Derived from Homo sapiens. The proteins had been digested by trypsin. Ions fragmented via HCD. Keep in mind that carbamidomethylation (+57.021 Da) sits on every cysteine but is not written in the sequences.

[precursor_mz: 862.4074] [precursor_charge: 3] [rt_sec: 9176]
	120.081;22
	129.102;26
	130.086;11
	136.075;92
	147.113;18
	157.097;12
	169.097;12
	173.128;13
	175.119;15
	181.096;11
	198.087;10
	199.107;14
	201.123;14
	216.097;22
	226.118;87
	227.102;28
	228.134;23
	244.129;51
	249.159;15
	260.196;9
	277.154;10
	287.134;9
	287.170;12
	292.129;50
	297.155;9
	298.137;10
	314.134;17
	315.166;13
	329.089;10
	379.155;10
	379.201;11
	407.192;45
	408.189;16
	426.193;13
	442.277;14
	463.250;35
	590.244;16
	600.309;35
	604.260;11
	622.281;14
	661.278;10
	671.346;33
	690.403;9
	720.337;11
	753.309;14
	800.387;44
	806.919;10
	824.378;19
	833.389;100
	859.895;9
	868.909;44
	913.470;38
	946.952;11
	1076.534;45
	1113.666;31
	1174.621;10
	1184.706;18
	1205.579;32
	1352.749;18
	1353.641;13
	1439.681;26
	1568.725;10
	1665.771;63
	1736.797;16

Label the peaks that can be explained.
y1 +K	147.11
y5	463.25
y6 +H	600.31
y7 +A	671.35
y8 +E	800.39
y9 +I	913.47
y10 +Y	1076.53
y11 +E	1205.58
y13 +SF	1439.68
y13(2+)	720.34
y14 +E	1568.73
y15 +P	1665.77
y15(2+)	833.39
y16 +A	1736.80
y16(2+)	868.91
y18(2+) +GV	946.95
b2 +(carb)-SL	244.13
b3 +Y	407.19
b5 +QS	622.28
y1-18	129.10
y1-17	130.09
y3-18	287.17
y15-18(2+)	824.38
y16-18(2+)	859.90
b2-18	226.12
a3	379.20
int(GV)	157.10
int(AP)	169.10
int(QS-18)	198.09
int(PE-28)	199.11
int(QS)	216.10
int(PE)	227.10
int(AGV)	228.13
int(LY-28)	249.16
int(LY)	277.15
int(QSA)	287.13
int(YQ)	292.13
int(APE)	298.14
int(PES)	314.13
int(SAGV)	315.17
int(PESFE)	590.24
int(PESFEY)	753.31
imm F	120.08
imm Y	136.08

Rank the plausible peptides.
{"(carb)-SLYQSAGVAPESFEYIEAHGTGTK": "99%"}

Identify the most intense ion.
Peak at m/z 833.389, assigned y15(2+): the last 15 residues (PESFEYIEAHGTGTK), charge 2+.